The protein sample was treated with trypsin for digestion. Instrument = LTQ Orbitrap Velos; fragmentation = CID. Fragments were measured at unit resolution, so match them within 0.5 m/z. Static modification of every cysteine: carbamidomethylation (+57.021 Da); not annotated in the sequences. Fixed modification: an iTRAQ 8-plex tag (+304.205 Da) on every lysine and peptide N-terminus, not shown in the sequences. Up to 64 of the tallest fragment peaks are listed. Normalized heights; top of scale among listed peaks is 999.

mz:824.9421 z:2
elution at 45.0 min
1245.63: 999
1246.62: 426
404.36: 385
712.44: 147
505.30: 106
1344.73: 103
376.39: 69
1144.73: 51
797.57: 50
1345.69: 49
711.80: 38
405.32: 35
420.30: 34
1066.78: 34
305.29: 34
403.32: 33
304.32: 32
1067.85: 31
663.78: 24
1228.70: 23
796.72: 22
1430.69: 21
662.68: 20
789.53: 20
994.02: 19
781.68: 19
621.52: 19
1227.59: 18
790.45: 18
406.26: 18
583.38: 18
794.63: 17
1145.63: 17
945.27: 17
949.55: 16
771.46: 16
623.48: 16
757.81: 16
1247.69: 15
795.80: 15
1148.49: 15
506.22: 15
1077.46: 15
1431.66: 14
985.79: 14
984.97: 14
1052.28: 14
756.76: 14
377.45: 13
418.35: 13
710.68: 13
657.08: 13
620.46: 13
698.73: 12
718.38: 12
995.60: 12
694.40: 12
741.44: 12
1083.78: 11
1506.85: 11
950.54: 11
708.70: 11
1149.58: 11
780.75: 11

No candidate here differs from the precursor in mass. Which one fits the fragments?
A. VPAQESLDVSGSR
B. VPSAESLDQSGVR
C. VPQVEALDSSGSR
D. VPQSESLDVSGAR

A

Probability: 0.99
Peak labels:
mz,ion
376.39,a1
404.36,b1
405.32,b1 M+1
505.30,y5
506.22,y5 M+1
1144.73,b8
1145.63,b8 M+1
1228.70,y12-NH3
1245.63,y12
1246.62,y12 M+1